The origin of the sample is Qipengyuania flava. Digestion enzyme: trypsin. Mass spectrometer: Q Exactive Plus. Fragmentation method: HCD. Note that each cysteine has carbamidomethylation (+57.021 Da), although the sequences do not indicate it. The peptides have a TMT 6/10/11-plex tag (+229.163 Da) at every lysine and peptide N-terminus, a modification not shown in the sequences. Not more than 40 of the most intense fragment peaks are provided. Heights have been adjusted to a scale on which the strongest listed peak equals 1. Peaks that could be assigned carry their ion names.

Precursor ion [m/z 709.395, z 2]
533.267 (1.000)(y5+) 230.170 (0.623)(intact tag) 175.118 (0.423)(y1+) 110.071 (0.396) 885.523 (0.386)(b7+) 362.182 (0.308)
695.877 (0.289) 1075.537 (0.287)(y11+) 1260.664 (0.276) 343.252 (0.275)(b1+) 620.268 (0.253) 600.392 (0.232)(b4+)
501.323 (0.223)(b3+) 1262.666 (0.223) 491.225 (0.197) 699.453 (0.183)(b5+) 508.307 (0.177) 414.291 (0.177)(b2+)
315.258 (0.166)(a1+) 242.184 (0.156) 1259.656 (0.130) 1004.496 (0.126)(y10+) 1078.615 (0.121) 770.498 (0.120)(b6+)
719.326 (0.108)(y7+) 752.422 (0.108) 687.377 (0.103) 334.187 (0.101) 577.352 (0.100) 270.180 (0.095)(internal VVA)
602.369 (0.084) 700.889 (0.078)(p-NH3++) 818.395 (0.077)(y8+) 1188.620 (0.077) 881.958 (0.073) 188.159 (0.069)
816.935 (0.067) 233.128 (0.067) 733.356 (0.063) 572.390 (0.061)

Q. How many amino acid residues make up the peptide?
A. The peptide is 12 residues long.

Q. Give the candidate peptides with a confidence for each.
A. LASVVADGTAER 0.99